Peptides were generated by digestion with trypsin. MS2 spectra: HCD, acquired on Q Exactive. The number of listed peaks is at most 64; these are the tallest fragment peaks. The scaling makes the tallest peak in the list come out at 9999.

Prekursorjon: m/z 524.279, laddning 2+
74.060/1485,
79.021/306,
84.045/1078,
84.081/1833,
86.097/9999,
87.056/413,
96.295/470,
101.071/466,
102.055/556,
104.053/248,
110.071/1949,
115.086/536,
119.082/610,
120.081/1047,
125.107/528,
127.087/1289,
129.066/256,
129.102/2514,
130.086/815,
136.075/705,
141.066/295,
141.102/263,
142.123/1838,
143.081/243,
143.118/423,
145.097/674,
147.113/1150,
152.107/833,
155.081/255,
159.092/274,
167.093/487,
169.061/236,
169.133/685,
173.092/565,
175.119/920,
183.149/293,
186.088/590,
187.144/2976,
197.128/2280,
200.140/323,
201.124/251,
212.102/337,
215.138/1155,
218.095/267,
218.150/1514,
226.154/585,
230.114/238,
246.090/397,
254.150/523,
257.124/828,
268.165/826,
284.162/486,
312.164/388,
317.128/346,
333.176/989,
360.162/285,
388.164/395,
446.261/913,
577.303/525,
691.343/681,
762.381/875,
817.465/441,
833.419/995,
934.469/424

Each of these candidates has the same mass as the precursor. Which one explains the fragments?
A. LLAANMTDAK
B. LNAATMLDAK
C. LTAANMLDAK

Candidate C, LTAANMLDAK. Per candidate, the matched b and y ions number 4 for A, 6 for B and 10 for C.

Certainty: very strong
Assignments:
m/z 74.060: imm. T
m/z 84.081: imm. K-17
m/z 86.097: imm. L/I
m/z 87.056: imm. N
m/z 104.053: imm. M
m/z 115.086: internal AA-28
m/z 129.102: y_1-18
m/z 130.086: y_1-17
m/z 143.081: internal AA
m/z 145.097: internal TA-28
m/z 147.113: y_1
m/z 155.081: internal TA-18
m/z 173.092: internal TA
m/z 186.088: internal AN
m/z 187.144: a_2
m/z 197.128: b_2-18
m/z 200.140: y_2-18
m/z 201.124: y_2-17
m/z 215.138: b_2
m/z 218.095: internal NM-28
m/z 218.150: y_2
m/z 246.090: internal NM
m/z 257.124: internal AAN
m/z 268.165: b_3-18
m/z 317.128: internal ANM
m/z 333.176: y_3
m/z 388.164: internal AANM
m/z 446.261: y_4
m/z 577.303: y_5
m/z 691.343: y_6
m/z 762.381: y_7
m/z 833.419: y_8
m/z 934.469: y_9